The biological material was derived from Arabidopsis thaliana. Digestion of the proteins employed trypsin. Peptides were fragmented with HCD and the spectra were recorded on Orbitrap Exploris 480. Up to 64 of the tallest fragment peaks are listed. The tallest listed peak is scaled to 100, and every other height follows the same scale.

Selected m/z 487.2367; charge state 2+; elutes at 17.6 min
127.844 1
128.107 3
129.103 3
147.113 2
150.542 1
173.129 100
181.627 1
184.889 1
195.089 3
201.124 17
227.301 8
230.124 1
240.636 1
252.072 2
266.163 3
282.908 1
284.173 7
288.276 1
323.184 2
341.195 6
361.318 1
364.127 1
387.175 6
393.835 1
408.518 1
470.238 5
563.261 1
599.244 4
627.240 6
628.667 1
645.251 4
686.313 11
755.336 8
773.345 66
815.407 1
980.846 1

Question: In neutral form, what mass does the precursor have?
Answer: 972.459 Da, which is the difference m/z − 1.00728 multiplied by 2.

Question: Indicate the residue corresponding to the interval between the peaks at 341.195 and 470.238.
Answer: The interval measures 129.043 and matches glutamate (E), residue mass 129.043.

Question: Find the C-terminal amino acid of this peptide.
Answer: Lysine [K].

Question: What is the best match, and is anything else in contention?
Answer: SISSEEGHK
Confidence: fairly confident, 90%
Close rivals: none

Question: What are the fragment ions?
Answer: [(173.129, "a2"), (773.345, "y7"), (201.124, "b2"), (686.313, "y6"), (755.336, "y7-H2O"), (284.173, "y2"), (387.175, "y7++"), (341.195, "y3"), (470.238, "y4"), (266.163, "y2-H2O"), (129.103, "y1-H2O"), (195.089, "GH internal"), (147.113, "y1"), (323.184, "y3-H2O")]

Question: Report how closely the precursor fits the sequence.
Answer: m/z (calc) = 487.2329; error = +7.8 ppm.